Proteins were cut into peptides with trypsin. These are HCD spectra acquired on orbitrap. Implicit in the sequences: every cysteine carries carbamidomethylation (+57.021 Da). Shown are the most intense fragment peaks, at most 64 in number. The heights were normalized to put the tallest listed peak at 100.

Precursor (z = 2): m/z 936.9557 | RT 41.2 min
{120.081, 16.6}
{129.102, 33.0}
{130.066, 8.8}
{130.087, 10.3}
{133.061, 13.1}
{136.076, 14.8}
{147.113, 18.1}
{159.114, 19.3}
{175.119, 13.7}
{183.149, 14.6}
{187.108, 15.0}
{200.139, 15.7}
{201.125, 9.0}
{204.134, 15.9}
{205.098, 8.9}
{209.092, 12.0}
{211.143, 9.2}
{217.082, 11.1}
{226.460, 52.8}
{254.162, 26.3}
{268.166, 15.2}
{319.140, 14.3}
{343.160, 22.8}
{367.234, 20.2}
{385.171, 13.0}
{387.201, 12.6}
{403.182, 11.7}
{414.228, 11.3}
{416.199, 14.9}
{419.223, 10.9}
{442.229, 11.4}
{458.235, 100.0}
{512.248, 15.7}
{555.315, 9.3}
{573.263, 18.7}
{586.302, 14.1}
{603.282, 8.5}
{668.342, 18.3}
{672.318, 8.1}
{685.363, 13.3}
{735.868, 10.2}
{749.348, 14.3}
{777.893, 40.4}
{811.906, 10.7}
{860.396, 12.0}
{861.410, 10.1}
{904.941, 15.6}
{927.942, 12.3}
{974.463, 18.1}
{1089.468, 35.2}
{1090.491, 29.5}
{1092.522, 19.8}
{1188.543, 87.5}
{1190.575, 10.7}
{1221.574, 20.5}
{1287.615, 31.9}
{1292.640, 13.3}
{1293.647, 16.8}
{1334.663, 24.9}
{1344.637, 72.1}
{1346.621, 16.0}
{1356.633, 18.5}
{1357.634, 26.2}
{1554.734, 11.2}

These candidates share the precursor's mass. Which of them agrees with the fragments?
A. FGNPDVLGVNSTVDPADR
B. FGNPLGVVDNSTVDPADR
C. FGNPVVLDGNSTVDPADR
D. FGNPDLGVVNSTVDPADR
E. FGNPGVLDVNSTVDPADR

(B)
How many b and y ions match? 9 for A, 15 for B, 9 for C, 9 for D and 11 for E.

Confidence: almost certain
Peaks accounted for:
120.081,immonium F
175.119,y1
183.149,internal PL-CO
201.125,internal TV
205.098,b2
211.143,internal PL
268.166,internal PLG
319.140,b3
367.234,internal PLGV
403.182,internal STVD
416.199,b4
458.235,y4
512.248,b5-NH3
573.263,y5
586.302,b6
668.342,b7-NH3
685.363,b7
777.893,y15++
860.396,y8
927.942,precursor-H2O++
974.463,y9
1089.468,y10
1188.543,y11
1287.615,y12
1344.637,y13